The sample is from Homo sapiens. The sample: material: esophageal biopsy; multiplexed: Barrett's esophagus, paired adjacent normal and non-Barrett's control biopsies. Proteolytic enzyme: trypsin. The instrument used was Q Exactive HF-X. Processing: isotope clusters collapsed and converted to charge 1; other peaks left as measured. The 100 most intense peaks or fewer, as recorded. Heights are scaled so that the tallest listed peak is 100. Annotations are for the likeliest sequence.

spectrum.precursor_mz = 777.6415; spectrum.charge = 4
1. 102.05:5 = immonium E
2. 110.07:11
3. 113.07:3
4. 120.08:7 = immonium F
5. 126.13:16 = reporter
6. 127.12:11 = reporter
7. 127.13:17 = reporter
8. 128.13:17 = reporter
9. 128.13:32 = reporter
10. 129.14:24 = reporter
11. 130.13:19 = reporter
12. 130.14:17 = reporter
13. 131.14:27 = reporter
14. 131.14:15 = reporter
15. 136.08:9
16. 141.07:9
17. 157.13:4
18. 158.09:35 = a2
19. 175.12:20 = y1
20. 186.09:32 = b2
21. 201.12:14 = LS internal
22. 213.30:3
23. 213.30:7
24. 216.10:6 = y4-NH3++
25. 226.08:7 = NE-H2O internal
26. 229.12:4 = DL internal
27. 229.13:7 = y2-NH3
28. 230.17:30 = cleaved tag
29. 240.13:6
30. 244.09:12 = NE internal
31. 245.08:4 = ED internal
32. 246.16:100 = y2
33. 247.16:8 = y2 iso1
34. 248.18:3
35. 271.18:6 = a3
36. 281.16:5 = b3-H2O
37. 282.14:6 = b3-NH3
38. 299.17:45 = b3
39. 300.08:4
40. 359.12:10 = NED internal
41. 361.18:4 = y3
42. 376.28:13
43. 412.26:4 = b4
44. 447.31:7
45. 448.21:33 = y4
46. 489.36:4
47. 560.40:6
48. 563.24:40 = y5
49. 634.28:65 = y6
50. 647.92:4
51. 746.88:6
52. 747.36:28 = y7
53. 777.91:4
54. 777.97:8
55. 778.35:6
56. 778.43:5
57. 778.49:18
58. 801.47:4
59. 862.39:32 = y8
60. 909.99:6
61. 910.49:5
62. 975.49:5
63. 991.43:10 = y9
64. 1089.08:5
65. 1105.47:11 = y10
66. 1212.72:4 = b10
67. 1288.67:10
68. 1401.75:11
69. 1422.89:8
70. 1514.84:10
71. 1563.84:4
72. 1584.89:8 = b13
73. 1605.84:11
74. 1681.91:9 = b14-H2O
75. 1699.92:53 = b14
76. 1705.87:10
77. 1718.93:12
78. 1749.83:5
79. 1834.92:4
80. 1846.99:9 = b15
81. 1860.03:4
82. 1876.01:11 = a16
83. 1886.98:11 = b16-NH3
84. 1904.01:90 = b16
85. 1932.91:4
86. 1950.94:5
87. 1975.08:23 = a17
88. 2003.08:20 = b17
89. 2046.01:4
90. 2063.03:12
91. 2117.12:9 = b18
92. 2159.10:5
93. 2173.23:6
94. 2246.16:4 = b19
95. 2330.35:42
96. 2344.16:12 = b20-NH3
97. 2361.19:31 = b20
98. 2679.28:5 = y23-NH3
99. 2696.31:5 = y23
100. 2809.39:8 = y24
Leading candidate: NALLSLAK[TMT6plex]GDRSEDFGVNEDLADSDAR
Match confidence: 99%
Modified residues: a TMT 6/10/11-plex tag on K8; Calculated mass: 3106.5370 Da; Precursor mass error: -0.0 ppm; Bonds covered: 18 of 26; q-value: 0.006; Measured neutral mass: 3106.537 Da; Stretches of unproven order: N1-A2, S5-D10, R11-E13